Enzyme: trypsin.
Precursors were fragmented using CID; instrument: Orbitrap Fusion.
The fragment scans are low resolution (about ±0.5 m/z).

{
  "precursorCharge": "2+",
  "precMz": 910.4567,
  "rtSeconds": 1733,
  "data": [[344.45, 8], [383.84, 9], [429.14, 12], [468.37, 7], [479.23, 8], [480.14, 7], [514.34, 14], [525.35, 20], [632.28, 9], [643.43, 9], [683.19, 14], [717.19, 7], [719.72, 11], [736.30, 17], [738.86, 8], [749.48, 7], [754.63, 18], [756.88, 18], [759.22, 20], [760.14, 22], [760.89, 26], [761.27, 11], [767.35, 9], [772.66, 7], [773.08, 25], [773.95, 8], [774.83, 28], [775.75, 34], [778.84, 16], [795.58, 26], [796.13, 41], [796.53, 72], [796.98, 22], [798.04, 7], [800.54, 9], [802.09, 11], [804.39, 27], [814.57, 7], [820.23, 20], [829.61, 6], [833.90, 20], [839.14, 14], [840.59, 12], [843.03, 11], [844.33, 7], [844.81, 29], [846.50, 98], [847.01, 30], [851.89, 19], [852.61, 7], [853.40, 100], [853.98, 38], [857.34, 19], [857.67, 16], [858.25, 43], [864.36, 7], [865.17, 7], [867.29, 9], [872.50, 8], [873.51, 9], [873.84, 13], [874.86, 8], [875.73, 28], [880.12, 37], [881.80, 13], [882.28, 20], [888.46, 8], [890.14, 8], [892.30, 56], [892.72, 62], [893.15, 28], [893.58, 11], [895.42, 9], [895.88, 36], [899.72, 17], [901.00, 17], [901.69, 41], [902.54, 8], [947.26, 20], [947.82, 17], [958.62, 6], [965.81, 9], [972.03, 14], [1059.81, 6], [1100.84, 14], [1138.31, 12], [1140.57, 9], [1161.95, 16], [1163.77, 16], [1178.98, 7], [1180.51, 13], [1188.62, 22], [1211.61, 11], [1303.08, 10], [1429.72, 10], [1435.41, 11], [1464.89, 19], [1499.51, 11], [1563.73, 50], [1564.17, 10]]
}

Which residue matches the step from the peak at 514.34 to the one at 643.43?
Observed difference: 129.09. Matching residue: glutamate (E). Residue mass: 129.04.

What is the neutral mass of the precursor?
In daltons, 1818.899, from (m/z − 1.00728) × 2.

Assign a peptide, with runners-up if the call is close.
KKAGEEETSVEQLSER [near certain, 99%]

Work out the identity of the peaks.
mz,ion
632.28,y5
1563.73,y14
846.50,y15^2
514.34,b5
643.43,b6
873.51,b8
1188.62,b11
1429.72,b13
901.69,precursor-H2O^2